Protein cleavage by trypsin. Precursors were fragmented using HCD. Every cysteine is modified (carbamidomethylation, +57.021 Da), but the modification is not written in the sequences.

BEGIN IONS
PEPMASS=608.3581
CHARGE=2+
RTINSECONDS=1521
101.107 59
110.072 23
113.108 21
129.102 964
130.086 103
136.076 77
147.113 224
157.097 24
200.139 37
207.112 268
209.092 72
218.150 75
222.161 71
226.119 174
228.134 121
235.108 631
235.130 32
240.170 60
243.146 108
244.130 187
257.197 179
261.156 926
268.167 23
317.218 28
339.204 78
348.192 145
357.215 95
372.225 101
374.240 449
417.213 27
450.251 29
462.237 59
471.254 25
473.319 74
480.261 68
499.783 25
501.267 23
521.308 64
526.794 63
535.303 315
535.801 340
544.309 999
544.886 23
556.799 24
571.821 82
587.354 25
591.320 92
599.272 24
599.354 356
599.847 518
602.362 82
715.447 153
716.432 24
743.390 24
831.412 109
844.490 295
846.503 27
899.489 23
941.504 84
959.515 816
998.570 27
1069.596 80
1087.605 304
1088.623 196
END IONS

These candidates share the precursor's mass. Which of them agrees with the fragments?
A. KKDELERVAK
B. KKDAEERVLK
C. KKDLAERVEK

A. Looking at matched b and y ions, we get 21 for A, 10 for B and 10 for C.

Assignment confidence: confident
Explained peaks: [(101.107, "a1"), (129.102, "y1-H2O"), (130.086, "y1-NH3"), (147.113, "y1"), (200.139, "y2-H2O"), (218.150, "y2"), (240.170, "b2-NH3"), (244.130, "int(KD)"), (257.197, "b2"), (317.218, "y3"), (372.225, "b3"), (450.251, "b7++"), (471.254, "y8-H2O++"), (473.319, "y4"), (480.261, "y8++"), (499.783, "b8++"), (501.267, "b4"), (526.794, "b9-NH3++"), (535.303, "b9++"), (535.801, "b9++ 13C"), (544.309, "y9++"), (599.354, "precursor-H2O++"), (599.847, "precursor-NH3++"), (602.362, "y5"), (715.447, "y6"), (743.390, "b6"), (844.490, "y7"), (899.489, "b7"), (941.504, "y8-H2O"), (959.515, "y8"), (998.570, "b8"), (1069.596, "b9"), (1087.605, "y9")]